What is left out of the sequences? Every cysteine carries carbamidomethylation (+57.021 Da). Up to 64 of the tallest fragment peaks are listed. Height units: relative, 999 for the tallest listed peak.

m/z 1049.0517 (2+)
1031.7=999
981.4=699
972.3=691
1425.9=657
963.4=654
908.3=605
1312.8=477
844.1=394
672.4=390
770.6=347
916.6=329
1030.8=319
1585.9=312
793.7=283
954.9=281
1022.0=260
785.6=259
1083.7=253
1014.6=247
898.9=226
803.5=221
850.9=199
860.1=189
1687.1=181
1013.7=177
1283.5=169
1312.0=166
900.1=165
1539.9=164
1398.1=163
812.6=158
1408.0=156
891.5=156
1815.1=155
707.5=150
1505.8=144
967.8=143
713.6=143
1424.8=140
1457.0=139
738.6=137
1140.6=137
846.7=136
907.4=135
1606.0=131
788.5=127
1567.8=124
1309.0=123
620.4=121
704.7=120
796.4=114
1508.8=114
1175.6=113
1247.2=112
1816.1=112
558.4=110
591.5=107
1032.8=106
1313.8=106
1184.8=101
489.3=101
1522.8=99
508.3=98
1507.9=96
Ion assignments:
| m/z | ion |
|---|---|
| 981.4 | y15^2 |
| 972.3 | b15^2 or y15-H2O^2 |
| 1425.9 | b11 |
| 908.3 | b14^2 |
| 1312.8 | b10 |
| 844.1 | b13^2 |
| 672.4 | y5 |
| 770.6 | b6-H2O or b12^2 |
| 1585.9 | y12 |
| 793.7 | y12^2 |
| 785.6 | y6 |
| 1083.7 | b8 |
| 1014.6 | y8 |
| 1687.1 | b13 |
| 1539.9 | b12 |
| 1815.1 | b14 |
| 713.6 | b11^2 |
| 1457.0 | y11 |
| 788.5 | b6 |
| 1816.1 | b14 13C |
| 558.4 | y4 |
| 1313.8 | b10 13C |
| 1184.8 | b9 |
| 1522.8 | b12-NH3 |
Suggested sequence: K(+8.01)LFDEFR(+10.01)ETQINFQQK(+8.01) (high, 99%)
Modified residues: a heavy SILAC label on K1, a heavy SILAC label on R7 and a heavy SILAC label on K16
Calculated monoisotopic mass: 2096.0901 Da
Intensity explained: 48%
Bond coverage: 11 of 15
From protein: UPF0342 protein NWMN_1737 (NWMN_1737, A6QI27)
Residues: 40-55
Precursor neutral mass: 2096.089 Da
Residues whose order the peaks leave open: L2-D4, R7-E8, Q15-K16

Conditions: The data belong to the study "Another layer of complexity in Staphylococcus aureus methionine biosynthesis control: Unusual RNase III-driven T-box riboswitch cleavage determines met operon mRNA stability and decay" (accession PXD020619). This sample is of Staphylococcus aureus subsp. aureus str. Newman origin. The sample: strain: Newman; material: cells; medium: chemically defined medium without methionine; treatment: methionine addition after methionine deprivation; dose: 10 mM methionine. The digesting enzyme was trypsin. MS2 resolution: low (0.5 m/z tolerance).